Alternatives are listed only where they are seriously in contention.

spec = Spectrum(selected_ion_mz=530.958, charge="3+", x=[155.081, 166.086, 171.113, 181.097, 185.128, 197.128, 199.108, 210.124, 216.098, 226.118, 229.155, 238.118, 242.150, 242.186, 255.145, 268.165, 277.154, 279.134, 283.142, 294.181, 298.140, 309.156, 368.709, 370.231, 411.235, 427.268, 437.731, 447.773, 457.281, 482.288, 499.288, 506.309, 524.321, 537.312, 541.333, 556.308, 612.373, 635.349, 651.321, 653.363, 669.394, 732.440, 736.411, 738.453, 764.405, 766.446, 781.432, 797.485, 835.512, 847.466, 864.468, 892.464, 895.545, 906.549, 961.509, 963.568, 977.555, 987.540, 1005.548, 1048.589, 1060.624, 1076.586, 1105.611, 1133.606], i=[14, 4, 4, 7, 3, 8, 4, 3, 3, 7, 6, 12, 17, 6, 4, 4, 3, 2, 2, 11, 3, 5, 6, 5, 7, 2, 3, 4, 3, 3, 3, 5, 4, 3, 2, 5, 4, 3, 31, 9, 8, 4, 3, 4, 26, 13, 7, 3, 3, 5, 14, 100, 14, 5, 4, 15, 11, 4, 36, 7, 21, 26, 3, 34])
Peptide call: HRDLEIQLAGPTQL
Match confidence: 0.90
Other contenders: none close
PTMs: none | Formula: C69H115N21O22 | Theoretical neutral mass: 1589.8526 Da | Share of listed intensity explained: 58% | Cleavages seen: 6 of 13 | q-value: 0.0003 | Order taken from the database: H1-E5, P11-L14
Matched peaks:
| m/z | ion |
|---|---|
| 892.464 | b7 |
| 1005.548 | b8 |
| 1133.606 | b10 |
| 651.321 | b5 |
| 1076.586 | b9 |
| 764.405 | b6 |
| 242.150 | y2-H2O |
| 864.468 | a7 |
| 155.081 | internal-GP |
| 977.555 | a8 |
| 1048.589 | a9 |
| 226.118 | internal-AGP |
| 181.097 | internal-PT-H2O |
| 171.113 | internal-PT-CO |
| 199.108 | internal-PT |
| 987.540 | b8-H2O |
| 185.128 | internal-LA |
| 437.731 | b7-H2O^2 |
| 736.411 | a6 |
| 1105.611 | a10 |

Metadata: Organism(s): Caenorhabditis elegans. Conditions of this sample: strain: syp-4::ha(ie29); gfp::cosa-1(meIs8); genotype: HA-tagged SYP-4, GFP-tagged COSA-1; material: meiotic nuclei from germline; time: young adult (48 hours after L1); medium: peptone-enriched nematode growth medium with E. coli OP50; treatment: bait: anti-HA antibody (SYP-4::HA); extract: anti-HA immunoprecipitation, in-gel digestion. Digestion enzyme: chymotrypsin.